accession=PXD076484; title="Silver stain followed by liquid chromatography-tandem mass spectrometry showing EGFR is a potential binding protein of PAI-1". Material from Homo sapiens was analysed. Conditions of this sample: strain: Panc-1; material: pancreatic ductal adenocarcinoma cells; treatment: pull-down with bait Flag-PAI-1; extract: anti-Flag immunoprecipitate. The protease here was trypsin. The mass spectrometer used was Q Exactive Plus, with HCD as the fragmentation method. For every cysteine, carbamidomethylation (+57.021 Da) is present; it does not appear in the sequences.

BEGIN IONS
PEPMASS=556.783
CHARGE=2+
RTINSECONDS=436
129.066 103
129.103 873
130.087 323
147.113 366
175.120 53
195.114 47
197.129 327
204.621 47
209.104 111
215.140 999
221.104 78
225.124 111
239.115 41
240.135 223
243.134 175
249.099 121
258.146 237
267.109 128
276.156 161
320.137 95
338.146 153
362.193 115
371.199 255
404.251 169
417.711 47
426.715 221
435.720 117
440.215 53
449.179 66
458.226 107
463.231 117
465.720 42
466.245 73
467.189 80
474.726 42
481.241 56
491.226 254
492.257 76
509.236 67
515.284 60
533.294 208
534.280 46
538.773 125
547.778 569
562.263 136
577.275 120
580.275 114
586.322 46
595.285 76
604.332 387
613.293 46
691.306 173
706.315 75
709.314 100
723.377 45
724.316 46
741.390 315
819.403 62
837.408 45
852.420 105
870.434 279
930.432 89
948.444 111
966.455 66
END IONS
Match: EIEHAEKEK
Conf.: 99%
Runners-up: nothing close
Modifications: none
Elemental formula: C47H77N13O18
Share of listed intensity explained: 81%
Bond coverage: 7 of 8
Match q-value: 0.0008
Precursor neutral mass: 1111.551 Da
Termini: one end was not made by the enzyme
Order not shown by the fragments: E1-I2
Ion assignments: 215.140 = a2, 129.103 = y1-H2O, 547.778 = parent-H2O++, 604.332 = y5, 147.113 = y1, 130.087 = y1-NH3, 741.390 = y6, 870.434 = y7, 371.199 = y6++, 491.226 = b4-H2O, 258.146 = y2-H2O, 426.715 = y7-H2O++, 533.294 = y4, 243.134 = b2, 691.306 = b6-H2O, 404.251 = y3, 276.156 = y2, 338.146 = int(EHA), 562.263 = b5-H2O, 267.109 = int(EH), 249.099 = int(EH-H2O), 435.720 = y7++, 362.193 = y6-H2O++, 580.275 = b5, 948.444 = b8-H2O, 225.124 = b2-H2O, 209.104 = int(HA), 458.226 = int(AEKE), 852.420 = y7-H2O, 709.314 = b6, 320.137 = int(EHA-H2O), 467.189 = int(EHAE), 466.245 = int(HAEK), 509.236 = b4, 966.455 = b8, 819.403 = b7-H2O, 515.284 = y4-H2O, 481.241 = a4, 586.322 = y5-H2O, 837.408 = b7, 723.377 = y6-H2O, 474.726 = b8-H2O++, 239.115 = int(EH-CO)